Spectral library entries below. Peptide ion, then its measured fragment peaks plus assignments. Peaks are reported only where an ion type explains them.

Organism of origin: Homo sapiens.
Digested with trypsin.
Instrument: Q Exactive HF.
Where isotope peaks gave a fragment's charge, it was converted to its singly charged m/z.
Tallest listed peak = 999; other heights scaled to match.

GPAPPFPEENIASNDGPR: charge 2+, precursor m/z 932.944
155.081 53 b2
169.098 38 internal PA
175.119 73 y1
208.107 88 b3-18
226.119 60 b3
329.193 353 y3
342.178 40 internal PPF
649.799 51 y12(2+)
716.332 59 y7
943.458 41 y9
1298.591 372 y12
1542.714 169 y14
1639.769 999 y15
Certainty: 0.99